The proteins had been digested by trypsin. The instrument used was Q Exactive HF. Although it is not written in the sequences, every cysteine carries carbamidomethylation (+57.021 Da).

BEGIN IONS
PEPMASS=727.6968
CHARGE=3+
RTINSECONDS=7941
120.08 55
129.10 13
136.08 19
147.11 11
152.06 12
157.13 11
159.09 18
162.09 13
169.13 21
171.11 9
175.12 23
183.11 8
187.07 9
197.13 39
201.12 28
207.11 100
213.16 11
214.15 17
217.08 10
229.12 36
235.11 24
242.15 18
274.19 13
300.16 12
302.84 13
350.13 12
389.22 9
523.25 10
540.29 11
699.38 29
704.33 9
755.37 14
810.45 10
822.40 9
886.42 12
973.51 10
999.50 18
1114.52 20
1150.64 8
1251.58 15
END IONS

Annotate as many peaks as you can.
207.11: a2 | 120.08: imm F | 197.13: int(PV) | 229.12: int(DL) | 201.12: int(DL-CO) | 235.11: b2 | 175.12: y1 | 169.13: int(PV-CO) | 1114.52: y9 | 999.50: y8 | 1251.58: y10 | 755.37: y6 | 274.19: y2 | 886.42: y7 | 350.13: b3 | 213.16: int(VL) | 540.29: y4 | 217.08: int(DT) | 171.11: int(LG)

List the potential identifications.
SFDTPVLGLHDLMSQHEVR (very high)

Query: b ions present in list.
b2 and b3.

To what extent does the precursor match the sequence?
The m/z calculates to 727.6968, so the error is +0.1 ppm.

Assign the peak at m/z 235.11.
m/z 235.11 is due to b2, that is, the first 2 residues (SF), charge 1+.